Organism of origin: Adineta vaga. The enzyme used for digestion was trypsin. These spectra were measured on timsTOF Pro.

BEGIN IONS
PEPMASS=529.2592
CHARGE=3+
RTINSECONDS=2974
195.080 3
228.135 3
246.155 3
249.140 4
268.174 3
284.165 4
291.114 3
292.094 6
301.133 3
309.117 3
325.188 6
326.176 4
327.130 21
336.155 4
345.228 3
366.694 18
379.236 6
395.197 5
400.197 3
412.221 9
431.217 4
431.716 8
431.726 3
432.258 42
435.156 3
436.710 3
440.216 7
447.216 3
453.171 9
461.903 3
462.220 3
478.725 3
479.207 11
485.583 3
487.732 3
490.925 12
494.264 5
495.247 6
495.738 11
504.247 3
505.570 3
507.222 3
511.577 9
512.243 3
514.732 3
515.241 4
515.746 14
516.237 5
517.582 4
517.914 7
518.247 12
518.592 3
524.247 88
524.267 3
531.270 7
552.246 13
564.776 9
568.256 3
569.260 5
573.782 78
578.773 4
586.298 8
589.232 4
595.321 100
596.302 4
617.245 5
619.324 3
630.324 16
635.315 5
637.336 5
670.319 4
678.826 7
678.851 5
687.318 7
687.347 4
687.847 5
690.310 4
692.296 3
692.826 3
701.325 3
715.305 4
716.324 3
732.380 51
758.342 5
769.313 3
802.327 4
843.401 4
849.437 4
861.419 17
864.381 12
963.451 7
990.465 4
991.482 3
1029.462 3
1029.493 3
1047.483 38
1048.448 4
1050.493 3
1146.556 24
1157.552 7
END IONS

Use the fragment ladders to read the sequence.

For precursor m/z 529.2592 and charge 3+: neutral mass 1584.756 Da.

Stepping through the y ions from the C-terminus, beginning from water plus a proton (19.018):
y2 246.155: +227.137 = a gap that fits A + R, or L/I + N, or Q + V (order open)
y3 345.228: +99.073 = V
y4 432.258: +87.030 = S
y5 595.321: +163.063 = Y
y6 732.380: +137.059 = H
y7 861.419: +129.039 = E
y8 990.465: +129.046 = E
y9 1047.483: +57.018 = G
y10 1146.556: +99.073 = V
End of the y ladder to MH+: 439.21 = residues not identified by this step

In the b series, reading runs from the N-terminus and begins at a proton (1.007):
b? 327.130: +326.123 = maybe Y + Y
b? 440.216: +113.086 = L/I
b? 596.302: +156.086 = a gap that fits R, or G + V (order open)

These steps get as far as [326.123]LVGEEHYSV[227.137], leaving the gaps open. L = Leu or Ile.

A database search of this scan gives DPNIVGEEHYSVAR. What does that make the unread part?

- DPN: calculated 326.123, observed 326.123
- AR: calculated 227.138, observed 227.137
Its calculated mass is 1584.753 Da, and the precursor gives 1584.756.

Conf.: 0.99
Ions assigned: y2 246.16; y3 345.23; y4 432.26; y5 595.32; y6 732.38; y6^2 366.69; y7 861.42; y7^2 431.22; y8 990.47; y8^2 495.74; y9 1047.48; y9^2 524.25; y10 1146.56; y10^2 573.78; y11^2 630.32; y12^2 687.35; b3 327.13; b4 440.22; b6 596.30; y7-H2O 843.40; y9-H2O^2 515.24; y10-H2O^2 564.78; y12-NH3^2 678.83; b2-H2O 195.08; b3-H2O 309.12; a4 412.22; int. NI 228.14; int. PNI 325.19; int. GEEH 453.17; y12^2 M+1 687.85